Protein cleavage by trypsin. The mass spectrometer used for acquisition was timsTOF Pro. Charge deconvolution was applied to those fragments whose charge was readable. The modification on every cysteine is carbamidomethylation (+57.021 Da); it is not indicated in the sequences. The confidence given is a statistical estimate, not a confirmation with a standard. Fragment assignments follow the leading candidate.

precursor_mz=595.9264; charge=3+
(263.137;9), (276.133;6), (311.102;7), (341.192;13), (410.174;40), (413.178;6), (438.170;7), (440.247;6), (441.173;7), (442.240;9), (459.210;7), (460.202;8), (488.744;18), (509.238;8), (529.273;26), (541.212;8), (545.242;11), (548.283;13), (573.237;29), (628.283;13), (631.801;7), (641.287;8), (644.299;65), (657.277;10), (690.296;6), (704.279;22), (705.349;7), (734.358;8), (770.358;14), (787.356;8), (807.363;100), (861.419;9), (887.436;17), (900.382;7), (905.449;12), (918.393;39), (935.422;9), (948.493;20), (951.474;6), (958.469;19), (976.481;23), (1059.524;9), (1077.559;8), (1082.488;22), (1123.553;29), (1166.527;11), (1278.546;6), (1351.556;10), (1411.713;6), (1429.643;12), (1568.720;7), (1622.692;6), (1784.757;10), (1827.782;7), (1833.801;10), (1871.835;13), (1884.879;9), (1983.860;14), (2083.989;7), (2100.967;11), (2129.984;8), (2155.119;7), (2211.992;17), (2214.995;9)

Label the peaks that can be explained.
y7 at 807.363 | y6 at 644.299 | b3 at 410.174 | y8-NH3 at 918.393 | b4 at 573.237 | y5 at 529.273 | y9 at 1082.488 | b5 at 704.279 | y3 at 341.192 | a4 at 545.242 | int VY at 263.137 | y8 at 935.422 | y4 at 442.240 | int M(+15.99)VYM at 541.212 | b4-CH4SO at 509.238 | int DSTH at 441.173 | b2 at 311.102 | y8-H2O 2+ at 459.210 | y13 at 1622.692 | int FQ at 276.133

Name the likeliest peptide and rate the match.
YM(+15.99)VYMFQYDSTHGK 0.99

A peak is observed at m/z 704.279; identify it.
m/z 704.279: b5, the first 5 residues (YMVYM), charge 1+.